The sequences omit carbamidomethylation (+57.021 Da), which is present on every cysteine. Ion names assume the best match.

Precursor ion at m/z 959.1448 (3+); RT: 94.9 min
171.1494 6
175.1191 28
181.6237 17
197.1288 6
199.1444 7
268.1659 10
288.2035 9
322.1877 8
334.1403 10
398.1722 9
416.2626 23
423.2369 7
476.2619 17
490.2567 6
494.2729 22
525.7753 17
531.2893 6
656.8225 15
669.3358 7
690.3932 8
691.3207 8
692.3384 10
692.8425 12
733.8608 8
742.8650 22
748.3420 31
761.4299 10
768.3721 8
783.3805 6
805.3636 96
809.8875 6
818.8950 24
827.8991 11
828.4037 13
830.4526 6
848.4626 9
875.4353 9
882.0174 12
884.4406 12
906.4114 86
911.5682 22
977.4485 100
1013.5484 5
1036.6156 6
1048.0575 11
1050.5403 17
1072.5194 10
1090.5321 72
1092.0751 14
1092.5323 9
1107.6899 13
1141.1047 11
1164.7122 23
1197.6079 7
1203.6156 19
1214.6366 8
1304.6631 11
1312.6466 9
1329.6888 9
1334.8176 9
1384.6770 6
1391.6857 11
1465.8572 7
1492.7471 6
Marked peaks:
y1: 175.1191
internal PV: 197.1288
internal APV: 268.1659
y2: 288.2035
b3: 322.1877
internal AFD: 334.1403
y4: 416.2626
b4: 423.2369
b5-H2O: 476.2619
b10++: 490.2567
b5: 494.2729
b11++: 525.7753
y5: 531.2893
b13++: 656.8225
b7: 690.3932
y6: 691.3207
b14++: 692.3384
b14++ M+1: 692.8425
b15-H2O++: 733.8608
b15++: 742.8650
y7: 748.3420
b8: 761.4299
y8: 805.3636
b17-H2O++: 827.8991
b17-H2O++ M+1: 828.4037
b9-H2O: 830.4526
b9: 848.4626
b18-H2O++: 884.4406
y9: 906.4114
y10: 977.4485
b11: 1050.5403
y11-H2O: 1072.5194
y11: 1090.5321
b12: 1197.6079
y12: 1203.6156
y13: 1304.6631
b13: 1312.6466
y14: 1391.6857
y15: 1492.7471
Plausible peptides:
1. AIHTAPVASMAFDATSTLLATGGCDGAIR 99%
Formula: C122H199N35O41S2 | Error: +4.2 ppm | Residues the ladder does not order: A1-H3, P6-V7, G26-A27
Probably mixed in: VVSYFVSGCDPSIMGIGPVPAINGALKK, 3+, precursor 959.51. Ions: b2 199.1444, y9 911.5682, y11 1107.6899, y12 1164.7122, y14 1334.8176, y15 1465.8572

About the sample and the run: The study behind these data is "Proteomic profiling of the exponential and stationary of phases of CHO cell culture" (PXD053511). This sample is of Cricetulus griseus origin. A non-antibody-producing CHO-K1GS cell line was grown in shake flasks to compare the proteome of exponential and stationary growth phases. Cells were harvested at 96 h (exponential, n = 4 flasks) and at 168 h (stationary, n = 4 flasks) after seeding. Proteins were cut into peptides with trypsin. Mass spectrometer Orbitrap Eclipse, fragmentation HCD.